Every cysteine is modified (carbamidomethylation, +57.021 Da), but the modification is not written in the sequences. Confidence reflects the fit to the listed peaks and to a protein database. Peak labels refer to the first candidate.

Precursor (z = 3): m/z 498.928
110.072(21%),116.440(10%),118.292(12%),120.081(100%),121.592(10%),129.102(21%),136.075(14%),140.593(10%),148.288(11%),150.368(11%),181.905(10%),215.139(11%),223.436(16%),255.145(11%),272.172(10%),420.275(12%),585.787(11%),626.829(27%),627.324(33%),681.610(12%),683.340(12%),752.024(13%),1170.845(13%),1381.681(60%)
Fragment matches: 272.172: y2, 683.340: y5, 626.829: y10^2, 1381.681: y11, 255.145: y2-NH3, 215.139: a2, 120.081: imm. F, 136.075: imm. Y
Putative IDs:
1. IENIRDATFYPR: 0.90
Mods: none | Calculated mass: 1493.7627 Da | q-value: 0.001 | From protein: Aspartate--tRNA(Asp/Asn) ligase (aspS2, A0A060HJF1) | Taxon: Nitrososphaera viennensis | Measured neutral mass: 1493.762 Da

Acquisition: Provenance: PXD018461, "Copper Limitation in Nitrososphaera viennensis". The biological source of the sample is Nitrososphaera viennensis EN76. Recorded for this sample: strain: EN76; material: cells; treatment: copper limitation (TETA chelator); time: 13 days; extract: TRIzol protein extract. Peptides were generated by digestion with trypsin. Mass spectrometer: Q Exactive Plus. Note that fragments of known charge are reported as if singly charged.